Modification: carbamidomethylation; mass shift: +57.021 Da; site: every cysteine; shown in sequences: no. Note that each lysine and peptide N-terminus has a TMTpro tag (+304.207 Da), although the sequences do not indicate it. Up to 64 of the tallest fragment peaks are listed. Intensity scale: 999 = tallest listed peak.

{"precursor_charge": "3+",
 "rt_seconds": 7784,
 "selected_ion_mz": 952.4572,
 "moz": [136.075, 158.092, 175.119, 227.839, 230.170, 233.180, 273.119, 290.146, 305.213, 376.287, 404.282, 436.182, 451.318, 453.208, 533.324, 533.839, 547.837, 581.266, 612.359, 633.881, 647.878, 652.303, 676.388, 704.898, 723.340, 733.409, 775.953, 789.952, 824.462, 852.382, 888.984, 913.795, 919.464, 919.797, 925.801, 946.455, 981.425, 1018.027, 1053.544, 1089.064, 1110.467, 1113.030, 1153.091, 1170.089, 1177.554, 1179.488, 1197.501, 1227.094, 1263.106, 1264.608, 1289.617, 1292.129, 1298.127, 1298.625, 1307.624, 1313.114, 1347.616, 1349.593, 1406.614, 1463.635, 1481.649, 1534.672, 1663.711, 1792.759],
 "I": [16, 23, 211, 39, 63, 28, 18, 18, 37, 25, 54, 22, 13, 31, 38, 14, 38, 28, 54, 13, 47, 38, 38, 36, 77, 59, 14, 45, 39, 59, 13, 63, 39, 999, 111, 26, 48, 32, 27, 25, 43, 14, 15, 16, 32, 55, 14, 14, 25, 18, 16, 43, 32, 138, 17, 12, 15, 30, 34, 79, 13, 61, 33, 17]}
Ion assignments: immonium Y = 136.08, y1-NH3 = 158.09, y1 = 175.12, y2-NH3 = 273.12, y2 = 290.15, cleaved tag = 305.21, a1 = 376.29, b1 = 404.28, y3-NH3 = 436.18, y3 = 453.21, b2 = 533.32, b4^2 = 547.84, y4 = 581.27, b5^2 = 612.36, b6^2 = 647.88, y5 = 652.30, b7^2 = 676.39, b8^2 = 704.90, y6 = 723.34, b9^2 = 733.41, b10^2 = 789.95, b11-H3PO4^2 = 824.46, y7 = 852.38, b12-H3PO4^2 = 888.98, precursor-H3PO4^3 = 919.80, precursor-H2O^3 = 946.46, y8 = 981.43, b14-H3PO4^2 = 1018.03, b15-H3PO4^2 = 1053.54, b16-H3PO4^2 = 1089.06, y9 = 1110.47, y18-H3PO4^2 = 1113.03, b17-H3PO4^2 = 1153.09, y19-H3PO4^2 = 1177.55, y10-H3PO4 = 1179.49, b19-H3PO4^2 = 1292.13, y12-H3PO4 = 1349.59, y13-H3PO4 = 1406.61, y14-H3PO4 = 1463.64, y15-H3PO4 = 1534.67, y16-H3PO4 = 1663.71, y17-H3PO4 = 1792.76
Candidate: VEKEEAGGGIS(ph)EEEAAQYDR
Estimated probability: 99%
Modified residues: phosphorylation on S11 | Monoisotopic mass: 2854.3519 Da | Mass error: -0.7 ppm | Explained intensity: 79% | Bonds covered: 18 of 19 | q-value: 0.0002 | Organism: Homo sapiens | Precursor neutral mass: 2854.350 Da | Order not shown by the fragments: K3-E4

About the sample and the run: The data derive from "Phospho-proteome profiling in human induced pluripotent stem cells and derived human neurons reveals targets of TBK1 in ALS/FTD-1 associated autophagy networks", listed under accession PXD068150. The sample originates from Homo sapiens. Conditions of this sample: method: TMTpro 18-plex, Orbitrap HCD MS2. The digest was prepared with trypsin. Fragmentation = HCD.